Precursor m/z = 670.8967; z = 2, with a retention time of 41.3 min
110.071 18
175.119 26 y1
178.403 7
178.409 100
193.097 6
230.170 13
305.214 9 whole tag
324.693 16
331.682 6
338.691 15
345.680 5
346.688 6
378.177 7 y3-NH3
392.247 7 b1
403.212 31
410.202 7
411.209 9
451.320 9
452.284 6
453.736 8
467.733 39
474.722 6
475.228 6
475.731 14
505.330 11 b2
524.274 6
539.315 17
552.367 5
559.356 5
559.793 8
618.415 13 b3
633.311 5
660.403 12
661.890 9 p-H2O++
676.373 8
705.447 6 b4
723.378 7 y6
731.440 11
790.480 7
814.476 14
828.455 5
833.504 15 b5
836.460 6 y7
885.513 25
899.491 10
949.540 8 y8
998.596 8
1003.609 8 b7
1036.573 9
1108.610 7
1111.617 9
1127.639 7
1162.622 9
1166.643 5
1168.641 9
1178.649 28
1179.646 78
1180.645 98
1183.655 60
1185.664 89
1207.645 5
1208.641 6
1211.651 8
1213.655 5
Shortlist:
1. [+304.2071]-SLISQIGYR: 90%
Modified residues: a TMTpro tag on the N-terminus
Theoretical neutral mass: 1339.7784 Da
Precursor error: +0.3 ppm
Intensity explained: 13%
Bond coverage: 7 of 8
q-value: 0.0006
Protein: Nucleus accumbens-associated protein 2 (NACC2, Q96BF6)
Location: 323-331
Cleavage: one end was not made by the enzyme

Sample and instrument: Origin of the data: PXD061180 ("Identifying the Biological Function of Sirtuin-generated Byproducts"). Biological source: Homo sapiens. Digestion enzyme: trypsin. The fragmentation method was HCD, and the measurements were made on Orbitrap Fusion Lumos.